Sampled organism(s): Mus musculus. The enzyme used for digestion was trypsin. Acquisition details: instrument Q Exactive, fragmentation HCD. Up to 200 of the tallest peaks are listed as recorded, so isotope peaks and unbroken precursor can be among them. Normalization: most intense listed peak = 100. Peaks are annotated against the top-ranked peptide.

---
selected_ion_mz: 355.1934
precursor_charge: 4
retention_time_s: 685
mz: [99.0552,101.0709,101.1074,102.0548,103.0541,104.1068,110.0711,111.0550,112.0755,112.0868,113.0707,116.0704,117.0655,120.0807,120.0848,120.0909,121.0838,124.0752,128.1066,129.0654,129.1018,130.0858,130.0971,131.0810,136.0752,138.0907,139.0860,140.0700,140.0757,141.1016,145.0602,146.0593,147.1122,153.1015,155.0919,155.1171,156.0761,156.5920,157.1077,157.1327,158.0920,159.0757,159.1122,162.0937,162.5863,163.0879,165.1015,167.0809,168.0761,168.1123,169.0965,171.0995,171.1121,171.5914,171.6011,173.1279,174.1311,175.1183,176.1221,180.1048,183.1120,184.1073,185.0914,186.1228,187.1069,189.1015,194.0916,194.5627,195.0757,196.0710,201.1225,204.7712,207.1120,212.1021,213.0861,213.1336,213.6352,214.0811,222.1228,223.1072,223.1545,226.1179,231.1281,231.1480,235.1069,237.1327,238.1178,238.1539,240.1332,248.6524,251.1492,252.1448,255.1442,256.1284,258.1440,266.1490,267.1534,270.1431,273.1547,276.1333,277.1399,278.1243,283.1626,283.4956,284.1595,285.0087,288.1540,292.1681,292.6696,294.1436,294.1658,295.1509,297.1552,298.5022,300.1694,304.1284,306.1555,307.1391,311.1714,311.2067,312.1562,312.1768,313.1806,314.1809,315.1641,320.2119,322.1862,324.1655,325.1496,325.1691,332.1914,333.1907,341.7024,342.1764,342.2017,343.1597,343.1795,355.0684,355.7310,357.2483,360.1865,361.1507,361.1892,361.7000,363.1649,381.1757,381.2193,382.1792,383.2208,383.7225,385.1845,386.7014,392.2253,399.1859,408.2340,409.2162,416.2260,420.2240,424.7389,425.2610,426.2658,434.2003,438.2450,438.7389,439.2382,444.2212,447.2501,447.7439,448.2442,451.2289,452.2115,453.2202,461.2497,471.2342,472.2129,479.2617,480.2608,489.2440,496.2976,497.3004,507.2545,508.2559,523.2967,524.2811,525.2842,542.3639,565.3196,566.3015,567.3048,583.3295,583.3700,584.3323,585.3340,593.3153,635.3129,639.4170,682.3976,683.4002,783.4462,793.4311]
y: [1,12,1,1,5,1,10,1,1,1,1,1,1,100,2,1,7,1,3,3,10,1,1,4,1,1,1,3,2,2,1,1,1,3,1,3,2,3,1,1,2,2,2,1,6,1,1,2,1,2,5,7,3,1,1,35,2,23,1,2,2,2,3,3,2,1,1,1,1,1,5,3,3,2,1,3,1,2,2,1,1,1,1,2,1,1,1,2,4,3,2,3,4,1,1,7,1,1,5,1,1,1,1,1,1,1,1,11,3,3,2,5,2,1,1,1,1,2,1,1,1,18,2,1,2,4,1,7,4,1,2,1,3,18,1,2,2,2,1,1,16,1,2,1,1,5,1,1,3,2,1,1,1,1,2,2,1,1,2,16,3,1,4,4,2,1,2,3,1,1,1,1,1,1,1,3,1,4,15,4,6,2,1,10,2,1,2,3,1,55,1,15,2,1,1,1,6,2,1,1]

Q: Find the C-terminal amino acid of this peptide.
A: It is arginine (R).

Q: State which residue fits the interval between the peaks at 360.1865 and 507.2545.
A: The gap is 147.0680, which matches phenylalanine (F), residue mass 147.0684.

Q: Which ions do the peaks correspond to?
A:
175.1183,y1
312.1768,y2
156.5920,y2^2
425.2610,y3
213.1336,y3^2
496.2976,y4
248.6524,y4^2
583.3295,y5
292.1681,y5^2
682.3976,y6
341.7024,y6^2
783.4462,y7
392.2253,y7^2
186.1228,b2
273.1547,b3
360.1865,b4
507.2545,b5
635.3129,b6
157.1077,y1-H2O
158.0920,y1-NH3
294.1658,y2-H2O
295.1509,y2-NH3
408.2340,y3-NH3
565.3196,y5-H2O
566.3015,y5-NH3
283.1626,y5-H2O^2
333.1907,y6-NH3^2
383.2208,y7-H2O^2
447.2501,y8-H2O^2
447.7439,y8-NH3^2
168.1123,b2-H2O
169.0965,b2-NH3
255.1442,b3-H2O
256.1284,b3-NH3
342.1764,b4-H2O
343.1597,b4-NH3
171.5914,b4-H2O^2
489.2440,b5-H2O
409.2162,b8-H2O^2
101.1074,a1
332.1914,a4
479.2617,a5
117.0655,internal-GS-CO
131.0810,internal-SA-CO
145.0602,internal-GS
159.0757,internal-SA
159.1122,internal-VS-CO
173.1279,internal-TV-CO
183.1120,internal-TV-H2O
187.1069,internal-VS
201.1225,internal-TV
207.1120,internal-SF-CO
223.1545,internal-LH-CO
235.1069,internal-SF
240.1332,internal-VSA-H2O
251.1492,internal-LH
258.1440,internal-VSA
270.1431,internal-TVS-H2O
276.1333,internal-FQ
288.1540,internal-TVS
322.1862,internal-ALH
363.1649,internal-SFQ
101.0709,imm Q
110.0711,imm H
112.0868,imm R-NH3
120.0807,imm F
121.0838,imm F 13C
174.1311,internal-TV-CO 13C
176.1221,y1 13C
213.6352,y3^2 13C
292.6696,y5^2 13C
313.1806,y2 13C
314.1809,y2 13C2
342.2017,y6^2 13C
343.1795,b4-H2O 13C
361.1892,b4 13C
383.7225,y7-H2O^2 13C
426.2658,y3 13C
448.2442,y8-NH3^2 13C
480.2608,a5 13C
497.3004,y4 13C
508.2559,b5 13C
567.3048,y5-NH3 13C
584.3323,y5 13C
585.3340,y5 13C2
683.4002,y6 13C

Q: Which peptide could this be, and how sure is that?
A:
#1 KGSSFQTVSALHR (confident)

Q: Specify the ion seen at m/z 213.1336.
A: The peak at m/z 213.1336 is y3^2: the last 3 residues (LHR), charge 2+.